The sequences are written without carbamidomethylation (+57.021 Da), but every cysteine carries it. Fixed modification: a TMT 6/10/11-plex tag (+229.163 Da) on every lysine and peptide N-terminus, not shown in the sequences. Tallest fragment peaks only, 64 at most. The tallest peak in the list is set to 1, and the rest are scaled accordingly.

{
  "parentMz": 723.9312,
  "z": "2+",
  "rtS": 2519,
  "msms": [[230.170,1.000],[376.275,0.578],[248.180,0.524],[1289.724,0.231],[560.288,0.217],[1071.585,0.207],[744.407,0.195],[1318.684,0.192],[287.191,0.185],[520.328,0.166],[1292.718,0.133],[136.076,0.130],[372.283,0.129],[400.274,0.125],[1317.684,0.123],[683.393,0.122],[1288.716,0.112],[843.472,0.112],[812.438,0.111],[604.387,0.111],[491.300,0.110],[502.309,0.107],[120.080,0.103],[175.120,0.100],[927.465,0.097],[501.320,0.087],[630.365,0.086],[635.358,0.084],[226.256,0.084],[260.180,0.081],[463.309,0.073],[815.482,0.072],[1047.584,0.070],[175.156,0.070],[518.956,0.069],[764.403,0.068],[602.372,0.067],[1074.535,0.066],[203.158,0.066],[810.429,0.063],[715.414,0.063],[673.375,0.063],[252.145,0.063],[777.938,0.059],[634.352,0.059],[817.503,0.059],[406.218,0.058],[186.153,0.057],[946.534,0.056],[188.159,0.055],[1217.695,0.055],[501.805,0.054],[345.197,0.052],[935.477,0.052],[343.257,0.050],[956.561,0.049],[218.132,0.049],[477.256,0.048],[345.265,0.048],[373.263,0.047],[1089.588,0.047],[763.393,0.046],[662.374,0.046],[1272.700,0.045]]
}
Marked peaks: tag ion 230.17; y1 376.28; b8 1071.59; b5 744.41; b1 287.19; a2 372.28; b2 400.27; b6 843.47; y3 604.39; y2 491.30; b3 501.32; b4 630.37; a6 815.48; y7 1047.58; a4 602.37; parent-17^2 715.41; y5 817.50; y6 946.53; b7 956.56
Best candidate: GITENVLDK [99%]
Chemical formula: C58[13C]8H113N13[15N]2O20
Precursor mass error: -1.2 ppm
Share of listed intensity explained: 44%
Cleavages seen: 8 of 8
Protein match: N-acetyltaurine hydrolase (PTER, Q96BW5)
Precursor neutral mass: 1445.848 Da

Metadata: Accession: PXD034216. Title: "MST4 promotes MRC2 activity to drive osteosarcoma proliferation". Sample species: Homo sapiens. Sample details: strain: SaOS-2; material: osteosarcoma cells; tmt mix: MST4 overexpression and empty vector control, three replicates each. The digestion used trypsin. These are HCD spectra acquired on Orbitrap Fusion.